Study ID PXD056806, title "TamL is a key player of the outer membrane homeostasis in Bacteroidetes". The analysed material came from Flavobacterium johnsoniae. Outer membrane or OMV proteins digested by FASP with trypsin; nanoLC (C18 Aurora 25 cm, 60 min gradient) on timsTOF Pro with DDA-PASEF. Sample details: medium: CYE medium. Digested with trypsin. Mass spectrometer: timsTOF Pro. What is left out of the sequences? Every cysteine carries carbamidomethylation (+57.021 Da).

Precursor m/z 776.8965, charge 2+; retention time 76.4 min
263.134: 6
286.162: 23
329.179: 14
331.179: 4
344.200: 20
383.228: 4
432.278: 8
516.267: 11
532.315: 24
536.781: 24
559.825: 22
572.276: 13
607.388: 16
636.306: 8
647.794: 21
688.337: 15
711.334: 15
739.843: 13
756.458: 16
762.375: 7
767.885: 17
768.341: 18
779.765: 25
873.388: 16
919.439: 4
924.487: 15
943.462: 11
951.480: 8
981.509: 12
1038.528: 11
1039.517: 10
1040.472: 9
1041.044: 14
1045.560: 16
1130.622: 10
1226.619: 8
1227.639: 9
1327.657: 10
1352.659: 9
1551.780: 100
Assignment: SLGAWGGDFVMVVSK (prob. 90%)
Modifications: none; Chemical formula: C71H109N17O20S; Matched intensity: 19%; Bonds covered: 6 of 14; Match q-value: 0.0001; Organism: Flavobacterium johnsoniae; Measured neutral mass: 1551.778 Da
Peak labels: 329.179 [b4], 432.278 [y4], 572.276 [b6], 767.885 [p-H2O++], 873.388 [b9-H2O], 924.487 [y8], 981.509 [y9], 1038.528 [y10], 1352.659 [y13]